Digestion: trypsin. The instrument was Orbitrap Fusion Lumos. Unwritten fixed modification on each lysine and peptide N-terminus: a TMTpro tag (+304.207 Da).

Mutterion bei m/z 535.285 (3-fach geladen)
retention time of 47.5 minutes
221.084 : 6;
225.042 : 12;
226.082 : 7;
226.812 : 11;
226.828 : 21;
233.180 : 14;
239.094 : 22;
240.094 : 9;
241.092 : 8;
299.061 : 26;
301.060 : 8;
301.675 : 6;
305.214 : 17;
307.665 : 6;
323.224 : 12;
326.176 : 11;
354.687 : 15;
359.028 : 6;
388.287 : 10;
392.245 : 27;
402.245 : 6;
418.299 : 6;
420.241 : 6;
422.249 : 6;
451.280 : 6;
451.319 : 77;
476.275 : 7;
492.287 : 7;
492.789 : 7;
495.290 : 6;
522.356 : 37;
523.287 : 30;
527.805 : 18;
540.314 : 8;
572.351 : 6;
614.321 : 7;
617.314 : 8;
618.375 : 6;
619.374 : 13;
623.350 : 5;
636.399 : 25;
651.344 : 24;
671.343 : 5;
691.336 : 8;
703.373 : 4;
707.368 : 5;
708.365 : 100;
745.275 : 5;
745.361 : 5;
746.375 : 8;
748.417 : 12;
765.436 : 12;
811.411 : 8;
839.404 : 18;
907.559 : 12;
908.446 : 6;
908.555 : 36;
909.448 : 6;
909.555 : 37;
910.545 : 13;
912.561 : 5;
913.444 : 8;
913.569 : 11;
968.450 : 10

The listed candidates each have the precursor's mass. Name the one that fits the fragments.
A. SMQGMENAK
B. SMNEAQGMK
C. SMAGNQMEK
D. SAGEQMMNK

A, i.e. SMQGMENAK.

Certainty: 99%
Annotated peaks:
m/z 451.32: y1
m/z 522.36: y2
m/z 636.40: y3
m/z 765.44: y4
m/z 392.25: b1
m/z 523.29: b2
m/z 651.34: b3
m/z 708.37: b4
m/z 839.40: b5
m/z 968.45: b6
m/z 619.37: y3-NH3
m/z 748.42: y4-NH3
m/z 691.34: b4-NH3
m/z 495.29: a2
m/z 623.35: a3
m/z 811.41: a5
m/z 305.21: cleaved tag